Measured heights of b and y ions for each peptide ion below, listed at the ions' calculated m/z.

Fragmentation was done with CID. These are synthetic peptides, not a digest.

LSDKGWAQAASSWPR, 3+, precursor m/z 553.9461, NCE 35
175.119   1 (y1) / 201.123   4 (b2)
222.626   1 (b4 2+) / 251.137   1 (b5 2+)
272.172   20 (y2) / 273.145   3 (y4 2+)
316.150   7 (b3) / 316.661   7 (y5 2+)
344.177   2 (b6 2+) / 352.180   3 (y6 2+)
379.695   6 (b7 2+) / 387.698   6 (y7 2+)
443.725   53 (b8 2+) / 444.245   53 (b4)
451.728   10 (y8 2+) / 458.251   37 (y3)
479.243   84 (b9 2+) / 487.246   8 (y9 2+)
501.267   30 (b5) / 514.762   90 (b10 2+)
545.283   47 (y4) / 558.278   2 (b11 2+)
580.286   2 (y10 2+) / 601.794   17 (b12 2+)
608.797   3 (y11 2+) / 632.315   100 (y5)
687.346   17 (b6) / 694.833   18 (b13 2+)
703.352   57 (y6) / 730.357   29 (y13 2+)
743.360   4 (b14 2+) / 758.383   28 (b7)
773.873   15 (y14 2+) / 774.389   45 (y7)
886.442   11 (b8) / 902.448   2 (y8)
957.479   8 (b9) / 973.485   1 (y9)
1028.516   2 (b10) / 1115.548   1 (b11)
1159.564   1 (y10) / 1202.580   1 (b12)
1216.586   1 (y11)

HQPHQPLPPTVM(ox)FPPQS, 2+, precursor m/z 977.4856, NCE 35
331.161   5 (y3) / 363.178   4 (b3)
428.214   62 (y4) / 468.246   1 (b8 2+)
500.236   4 (b4) / 567.296   1 (b10 2+)
575.282   11 (y5) / 628.295   17 (b5)
690.348   3 (b12 2+) / 722.318   6 (y6)
725.348   1 (b6) / 763.882   3 (b13 2+)
796.401   1 (y14 2+) / 812.409   20 (b14 2+)
821.386   11 (y7) / 838.432   84 (b7)
844.927   29 (y15 2+) / 860.935   4 (b15 2+)
908.956   13 (y16 2+) / 922.434   7 (y8)
924.964   83 (b16 2+) / 935.485   6 (b8)
1019.487   4 (y9) / 1032.537   1 (b9)
1116.539   100 (y10) / 1133.585   3 (b10)
1229.623   1 (y11) / 1232.653   15 (b11)
1326.676   20 (y12) / 1379.689   12 (b12)
1454.735   6 (y13) / 1526.757   51 (b13)
1591.794   1 (y14) / 1623.810   2 (b14)
1688.846   16 (y15) / 1720.863   1 (b15)

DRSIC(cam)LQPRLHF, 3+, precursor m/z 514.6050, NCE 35
152.076   1 (y2 2+) / 166.086   10 (y1)
180.087   1 (b3 2+) / 236.629   1 (b4 2+)
272.135   1 (b2) / 303.145   5 (y2)
316.645   6 (b5 2+) / 335.195   4 (y5 2+)
359.167   7 (b3) / 373.187   4 (b6 2+)
399.224   3 (y6 2+) / 416.229   1 (y3)
437.216   2 (b7 2+) / 455.767   1 (y7 2+)
472.251   25 (b4) / 485.742   100 (b8 2+)
535.782   1 (y8 2+) / 563.793   6 (b9 2+)
572.330   3 (y4) / 592.324   3 (y9 2+)
620.335   29 (b10 2+) / 632.282   19 (b5)
669.383   36 (y5) / 688.864   76 (b11 2+)
745.366   9 (b6) / 797.442   4 (y6)
873.425   3 (b7) / 910.526   1 (y7)
1070.556   1 (y8) / 1239.663   1 (b10)

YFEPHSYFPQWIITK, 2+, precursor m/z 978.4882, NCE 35
311.139   1 (b2) / 361.245   9 (y3)
440.182   2 (b3) / 443.263   1 (y7 2+)
462.698   1 (b7 2+) / 474.329   8 (y4)
536.232   1 (b8 2+) / 537.234   1 (b4)
584.759   1 (b9 2+) / 598.329   2 (y9 2+)
648.788   4 (b10 2+) / 660.408   7 (y5)
674.293   10 (b5) / 710.375   19 (y11 2+)
741.828   12 (b11 2+) / 758.901   100 (y12 2+)
761.325   11 (b6) / 788.466   2 (y6)
798.370   12 (b12 2+) / 823.422   10 (y13 2+)
854.912   9 (b13 2+) / 885.519   51 (y7)
896.956   5 (y14 2+) / 905.435   11 (b14 2+)
924.389   21 (b7) / 1032.588   35 (y8)
1071.457   37 (b8) / 1168.510   2 (b9)
1195.651   24 (y9) / 1282.683   37 (y10)
1296.568   12 (b10) / 1419.742   4 (y11)
1482.648   7 (b11) / 1516.795   16 (y12)
1595.732   23 (b12) / 1645.837   1 (y13)
1708.816   17 (b13) / 1792.906   1 (y14)
1809.864   2 (b14)

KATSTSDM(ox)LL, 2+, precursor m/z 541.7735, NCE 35
200.139   2 (b2) / 245.137   15 (b5 2+)
245.186   15 (y2) / 301.187   8 (b3)
346.167   1 (b7 2+) / 388.219   6 (b4)
392.221   4 (y3) / 419.684   19 (b8 2+)
476.226   100 (b9 2+) / 489.267   13 (b5)
507.248   6 (y4) / 576.299   7 (b6)
594.280   8 (y5) / 691.326   7 (b7)
695.328   6 (y6) / 782.360   9 (y7)
838.361   66 (b8) / 883.408   5 (y8)
951.445   65 (b9) / 954.445   1 (y9)